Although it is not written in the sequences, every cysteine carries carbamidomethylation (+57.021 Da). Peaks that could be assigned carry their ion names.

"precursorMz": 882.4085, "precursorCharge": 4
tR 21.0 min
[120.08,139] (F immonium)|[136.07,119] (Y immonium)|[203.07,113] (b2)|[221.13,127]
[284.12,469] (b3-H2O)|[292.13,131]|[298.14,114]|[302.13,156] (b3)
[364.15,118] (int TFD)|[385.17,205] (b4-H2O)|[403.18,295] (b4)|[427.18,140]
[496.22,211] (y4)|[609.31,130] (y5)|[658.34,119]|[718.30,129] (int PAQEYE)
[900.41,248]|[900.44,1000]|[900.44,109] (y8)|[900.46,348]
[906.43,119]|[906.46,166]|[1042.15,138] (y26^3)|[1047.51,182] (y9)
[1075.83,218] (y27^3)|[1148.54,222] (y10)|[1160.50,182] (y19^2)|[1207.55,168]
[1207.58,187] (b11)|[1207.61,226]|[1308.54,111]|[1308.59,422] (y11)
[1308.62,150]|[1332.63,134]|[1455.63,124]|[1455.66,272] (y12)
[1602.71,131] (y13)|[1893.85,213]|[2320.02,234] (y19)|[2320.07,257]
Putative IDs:
1. DSVTFDVSKLDPAQEYEFFCTFPGHISMMK (90%)
Mods: only the fixed ones; Molecular formula: C159H232N36O49S3; Calculated monoisotopic mass: 3525.5931 Da; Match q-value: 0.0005; Protein match: Azurin (BW686_03245, A0A244EYG9); Residues: 113-142; Taxon: Pseudomonas syringae; Neutral mass: 3525.605 Da; Residues whose order the peaks leave open: D1-S2, F5-D11, P12-E17, P23-H25, S27-K30

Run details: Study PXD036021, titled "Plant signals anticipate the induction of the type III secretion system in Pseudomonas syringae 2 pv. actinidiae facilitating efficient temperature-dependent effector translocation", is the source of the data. The sample originates from Pseudomonas syringae. The sample: material: culture supernatant (secretome); medium: hrp-inducing minimal medium (HIM). The peptides come from proteins digested with trypsin. Which instrument? TripleTOF 5600.